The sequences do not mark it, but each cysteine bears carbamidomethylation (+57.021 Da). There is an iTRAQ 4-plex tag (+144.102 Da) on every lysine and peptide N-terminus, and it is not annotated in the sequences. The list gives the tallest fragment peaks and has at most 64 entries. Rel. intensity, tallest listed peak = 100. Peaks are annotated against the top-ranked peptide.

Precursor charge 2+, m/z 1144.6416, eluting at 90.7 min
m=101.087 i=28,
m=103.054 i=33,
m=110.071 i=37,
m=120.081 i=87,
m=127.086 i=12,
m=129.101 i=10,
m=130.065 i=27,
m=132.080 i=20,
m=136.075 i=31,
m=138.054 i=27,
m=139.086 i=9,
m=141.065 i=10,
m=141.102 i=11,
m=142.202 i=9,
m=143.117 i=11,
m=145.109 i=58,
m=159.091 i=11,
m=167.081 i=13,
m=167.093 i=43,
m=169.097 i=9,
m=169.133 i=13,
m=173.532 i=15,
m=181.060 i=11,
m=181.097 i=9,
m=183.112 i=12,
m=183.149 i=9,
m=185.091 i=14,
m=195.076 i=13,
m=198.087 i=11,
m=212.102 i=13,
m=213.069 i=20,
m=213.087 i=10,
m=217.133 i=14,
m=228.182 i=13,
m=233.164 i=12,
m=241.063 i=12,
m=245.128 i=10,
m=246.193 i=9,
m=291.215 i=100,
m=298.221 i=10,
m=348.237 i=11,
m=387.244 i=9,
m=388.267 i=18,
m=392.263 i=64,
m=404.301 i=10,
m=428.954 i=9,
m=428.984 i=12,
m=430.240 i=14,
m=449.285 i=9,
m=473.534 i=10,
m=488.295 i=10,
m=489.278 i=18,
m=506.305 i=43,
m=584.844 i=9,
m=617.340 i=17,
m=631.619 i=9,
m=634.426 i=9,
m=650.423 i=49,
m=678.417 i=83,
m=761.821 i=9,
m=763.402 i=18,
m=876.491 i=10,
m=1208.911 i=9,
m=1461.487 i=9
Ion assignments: {"y1": 291.215, "Imm-F": 120.081, "b3": 678.417, "y2": 392.263, "whole tag": 145.109, "a3": 650.423, "y3": 506.305, "y5": 763.402, "y3-NH3": 489.278, "y4-NH3": 617.340, "y3-H2O": 488.295, "y6": 876.491, "b7++": 584.844}
Interpretation: FNKPFVFLMIEQNTK
Posterior probability: 99%
Molecular formula: C100[13C]9H170N23[15N]3O25S
Calculated mass: 2287.2764 Da
Precursor error: -3.4 ppm
Cleavages seen: 7 of 14
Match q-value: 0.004
Observed mass: 2287.269 Da
Order not fixed by the main ion series: F1-K3, P4-F7, L8-M9, E11-Q12

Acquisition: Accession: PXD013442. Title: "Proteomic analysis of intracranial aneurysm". Source organism: Homo sapiens. The enzyme used for digestion was trypsin. For these measurements the instrument was LTQ Orbitrap and fragmentation was done by HCD.